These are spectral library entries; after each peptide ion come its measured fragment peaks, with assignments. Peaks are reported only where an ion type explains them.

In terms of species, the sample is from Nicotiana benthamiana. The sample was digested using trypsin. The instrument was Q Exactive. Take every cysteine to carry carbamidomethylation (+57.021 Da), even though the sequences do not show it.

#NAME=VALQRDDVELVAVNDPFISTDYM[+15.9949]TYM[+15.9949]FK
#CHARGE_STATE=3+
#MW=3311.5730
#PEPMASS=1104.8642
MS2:
101.071 | 182 [Imm-Q]
120.081 | 607 [Imm-F]
129.102 | 620 [y(1)-H2O]
130.086 | 215 [y(1)-NH3]
136.076 | 442 [Imm-Y]
143.118 | 354 [a(2)]
147.113 | 354 [y(1)]
171.112 | 398 [b(2)]
215.139 | 213 [internal EL-CO]
217.133 | 566 [internal PF-CO]
230.078 | 200 [internal ND]
243.133 | 190 [internal EL]
245.128 | 690 [internal PF]
294.181 | 178 [y(2)]
329.145 | 172 [internal VND]
358.212 | 241 [internal PFI]
360.154 | 175 [internal DPF]
400.179 | 280 [internal AVND]
441.218 | 354 [y(3)]
513.765 | 527 [b(9)^2]
570.306 | 837 [b(10)^2]
604.277 | 192 [y(4)]
619.843 | 364 [b(11)^2]
655.358 | 183 [b(12)^2]
705.327 | 184 [y(5)]
798.407 | 319 [b(7)]
838.374 | 232 [y(13)^2]
897.477 | 259 [b(8)]
951.422 | 235 [y(7)-CH4SO]
1015.431 | 172 [y(7)]
1026.519 | 896 [b(9)]
1066.451 | 182 [y(8)-CH4SO]
1139.606 | 999 [b(10)]
1238.677 | 892 [b(11)]
1254.533 | 508 [y(10)-CH4SO]
1309.713 | 604 [b(12)]
1318.522 | 639 [y(10)]
1408.771 | 220 [b(13)]
1409.763 | 228 [b(13) iso1]
1431.606 | 173 [y(11)]
1522.796 | 216 [b(14)]
1637.855 | 528 [b(15)]
END
Match confidence: 0.99

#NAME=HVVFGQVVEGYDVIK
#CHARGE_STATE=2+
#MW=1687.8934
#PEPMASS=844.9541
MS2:
101.071 | 51 [Imm-Q]
102.055 | 30 [Imm-E]
110.072 | 631 [Imm-H]
120.081 | 110 [Imm-F]
129.102 | 223 [y(1)-H2O]
130.086 | 118 [y(1)-NH3]
136.076 | 157 [Imm-Y]
147.113 | 211 [y(1)]
171.149 | 35 [internal VV-CO]
186.087 | 27 [internal GQ]
199.144 | 31 [internal VV]
201.124 | 28 [internal VE-CO]
209.140 | 999 [a(2)]
229.117 | 27 [internal VE]
237.134 | 888 [b(2)]
260.197 | 147 [y(2)]
318.192 | 436 [b(3)-H2O]
333.156 | 44 [internal FGQ]
336.118 | 52 [internal GYD]
336.203 | 268 [b(3)]
359.265 | 48 [y(3)]
384.216 | 32 [b(7)^2]
432.224 | 45 [internal VFGQ]
433.747 | 29 [b(8)^2]
435.186 | 32 [internal GYDV]
455.276 | 37 [a(4)]
465.161 | 45 [internal EGYD]
474.293 | 62 [y(4)]
483.271 | 66 [b(4)]
540.298 | 33 [b(5)]
575.316 | 32 [y(10)^2]
668.353 | 100 [b(6)]
694.378 | 140 [y(6)]
767.421 | 117 [b(7)]
823.417 | 83 [y(7)]
866.494 | 79 [b(8)]
922.491 | 103 [y(8)]
995.536 | 50 [b(9)]
1021.557 | 63 [y(9)]
1052.558 | 42 [b(10)]
1206.636 | 133 [y(11)]
1330.637 | 87 [b(12)]
1353.707 | 204 [y(12)]
1429.715 | 55 [b(13)]
1452.773 | 342 [y(13)]
1551.860 | 34 [y(14)]
END
Match confidence: 0.99

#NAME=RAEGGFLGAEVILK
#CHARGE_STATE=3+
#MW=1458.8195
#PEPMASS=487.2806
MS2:
101.071 | 93 [internal GA-CO]
102.055 | 60 [Imm-E]
120.081 | 895 [Imm-F]
129.066 | 125 [internal GA]
129.102 | 216 [y(1)-H2O]
130.086 | 79 [y(1)-NH3]
143.118 | 165 [internal LG-CO]
147.113 | 150 [y(1)]
171.112 | 41 [internal LG]
185.165 | 42 [internal VI-CO]
199.180 | 222 [internal IL-CO]
201.087 | 42 [internal AE]
213.159 | 40 [internal VI]
227.176 | 52 [internal IL]
229.118 | 57 [internal EV]
242.187 | 40 [y(2)-H2O]
258.108 | 199 [internal AEG]
260.197 | 172 [y(2)]
300.155 | 54 [internal AEV]
342.203 | 42 [internal EVI]
357.177 | 258 [internal GAEV]
373.281 | 113 [y(3)]
443.233 | 60 [a(5)]
471.228 | 461 [b(5)]
472.349 | 92 [y(4)]
590.304 | 697 [a(6)]
601.392 | 111 [y(5)]
618.299 | 999 [b(6)]
672.425 | 79 [y(6)]
703.388 | 96 [a(7)]
729.450 | 565 [y(7)]
731.388 | 40 [b(7)]
788.401 | 83 [b(8)]
842.533 | 48 [y(8)]
END
Match confidence: 0.99

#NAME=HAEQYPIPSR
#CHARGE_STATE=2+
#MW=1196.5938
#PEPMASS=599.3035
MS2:
101.071 | 61 [Imm-Q]
102.055 | 227 [Imm-E]
110.071 | 999 [Imm-H]
136.076 | 195 [Imm-Y]
173.092 | 190 [internal AE-CO]
175.119 | 233 [y(1)]
181.108 | 332 [a(2)]
183.076 | 156 [internal AE-H2O]
201.087 | 154 [internal AE]
209.103 | 725 [b(2)]
320.135 | 232 [b(3)-H2O]
338.146 | 68 [b(3)]
342.177 | 129 [y(3)-NH3]
359.203 | 161 [y(3)]
466.203 | 99 [b(4)]
569.340 | 373 [y(5)]
590.302 | 100 [prec-H2O^2]
601.269 | 61 [a(5)]
629.265 | 94 [b(5)]
732.406 | 160 [y(6)]
860.461 | 165 [y(7)]
989.504 | 483 [y(8)]
1060.540 | 399 [y(9)]
END
Match confidence: 0.99